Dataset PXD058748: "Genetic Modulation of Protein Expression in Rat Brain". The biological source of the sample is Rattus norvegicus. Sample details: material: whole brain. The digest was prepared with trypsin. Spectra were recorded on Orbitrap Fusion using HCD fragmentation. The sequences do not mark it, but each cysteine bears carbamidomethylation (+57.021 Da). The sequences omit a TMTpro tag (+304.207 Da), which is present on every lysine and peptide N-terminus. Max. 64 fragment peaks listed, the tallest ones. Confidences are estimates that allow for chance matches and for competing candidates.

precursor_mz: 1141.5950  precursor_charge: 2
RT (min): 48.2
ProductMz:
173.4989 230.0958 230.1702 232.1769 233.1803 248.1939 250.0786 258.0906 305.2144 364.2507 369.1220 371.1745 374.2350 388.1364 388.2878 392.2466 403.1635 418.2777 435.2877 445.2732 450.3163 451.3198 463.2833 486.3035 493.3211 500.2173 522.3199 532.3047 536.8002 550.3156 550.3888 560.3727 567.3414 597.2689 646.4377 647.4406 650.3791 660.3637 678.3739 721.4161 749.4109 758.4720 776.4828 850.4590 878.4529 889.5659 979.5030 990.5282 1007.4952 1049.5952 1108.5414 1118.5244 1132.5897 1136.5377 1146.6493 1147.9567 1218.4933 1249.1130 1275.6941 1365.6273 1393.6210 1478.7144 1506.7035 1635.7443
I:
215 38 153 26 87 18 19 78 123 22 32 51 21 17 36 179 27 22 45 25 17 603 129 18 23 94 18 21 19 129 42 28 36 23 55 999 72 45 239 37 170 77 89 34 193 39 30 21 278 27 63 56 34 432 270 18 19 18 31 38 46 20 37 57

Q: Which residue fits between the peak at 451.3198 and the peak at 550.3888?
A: The residue mass of valine (V) is 99.0684, which matches the gap of 99.0690.

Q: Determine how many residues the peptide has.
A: It contains 15 residues.

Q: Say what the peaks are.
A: 230.0958 internal PC-CO, 258.0906 internal PC, 305.2144 tag ion, 364.2507 a1, 371.1745 internal PCL, 388.1364 internal EEE, 392.2466 b1, 403.1635 internal CLE, 435.2877 a2, 445.2732 b2-H2O, 451.3198 y1, 463.2833 b2, 500.2173 internal EPCL, 522.3199 a3, 532.3047 b3-H2O, 550.3156 b3, 550.3888 y2, 597.2689 internal PCLEP, 647.4406 y3, 650.3791 a4, 660.3637 b4-H2O, 678.3739 b4, 721.4161 a5, 749.4109 b5, 758.4720 y4-H2O, 776.4828 y4, 850.4590 a6, 878.4529 b6, 889.5659 y5, 979.5030 a7, 1007.4952 b7, 1049.5952 y6, 1108.5414 a8, 1118.5244 b8-H2O, 1132.5897 prec-H2O++, 1136.5377 b8, 1146.6493 y7, 1275.6941 y8, 1365.6273 a10, 1393.6210 b10, 1478.7144 a11, 1506.7035 b11, 1635.7443 b12

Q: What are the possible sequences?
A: SASQAEEEPCLEPVK
Estimated probability: 99%